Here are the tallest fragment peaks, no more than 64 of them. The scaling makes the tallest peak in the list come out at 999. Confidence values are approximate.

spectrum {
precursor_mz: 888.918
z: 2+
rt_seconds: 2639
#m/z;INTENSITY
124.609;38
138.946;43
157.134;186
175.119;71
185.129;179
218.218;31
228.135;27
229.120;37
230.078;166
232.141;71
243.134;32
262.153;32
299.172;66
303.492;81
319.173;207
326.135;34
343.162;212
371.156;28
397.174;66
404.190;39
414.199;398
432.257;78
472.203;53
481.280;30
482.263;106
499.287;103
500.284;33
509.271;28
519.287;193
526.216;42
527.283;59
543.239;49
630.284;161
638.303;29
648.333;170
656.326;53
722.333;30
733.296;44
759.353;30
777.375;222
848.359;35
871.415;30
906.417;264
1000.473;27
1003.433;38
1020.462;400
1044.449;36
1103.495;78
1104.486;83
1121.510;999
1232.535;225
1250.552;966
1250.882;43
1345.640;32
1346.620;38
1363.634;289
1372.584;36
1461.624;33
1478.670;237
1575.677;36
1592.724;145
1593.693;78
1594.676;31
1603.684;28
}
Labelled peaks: 175.119 -> y1 +R, 262.153 -> y2 +S, 319.173 -> y3 +G, 432.257 -> y4 +L, 519.287 -> y5 +S, 648.333 -> y6 +E, 777.375 -> y7 +E, 906.417 -> y8 +E, 1020.462 -> y9 +N, 1121.510 -> y10 +T, 1250.552 -> y11 +E, 1363.634 -> y12 +L, 1478.670 -> y13 +D, 185.129 -> b2 +AL, 299.172 -> b3 +N, 414.199 -> b4 +D, 527.283 -> b5 +L, 656.326 -> b6 +E, 871.415 -> b8 +TN, 1003.433 -> y9-NH3, 1103.495 -> y10-H2O, 1104.486 -> y10-NH3, 1232.535 -> y11-H2O, 1346.620 -> y12-NH3, 1461.624 -> y13-NH3, 1575.677 -> y14-NH3, 397.174 -> b4-NH3, 509.271 -> b5-H2O, 157.134 -> a2, 499.287 -> a5, 228.135 -> int LN, 229.120 -> int DL, 230.078 -> int ND, 243.134 -> int LE, 343.162 -> int LND, 472.203 -> int NDLE
Potential peptides:
- ALNDLETNEEESLGSR: near certain
Modified residues: none; Chemical formula: C71H117N21O32; Intensity explained: 82%; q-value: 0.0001; Measured neutral mass: 1775.821 Da; Stretches of unproven order: A1-L2

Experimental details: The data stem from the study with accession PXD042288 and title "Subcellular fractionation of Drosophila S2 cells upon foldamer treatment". The sample was taken from Drosophila melanogaster. Sample conditions: material: cultured cells; medium: Schneider's Drosophila medium; time: 48 h. Enzyme used for proteolysis: trypsin. Data were collected with HCD fragmentation on Q Exactive HF.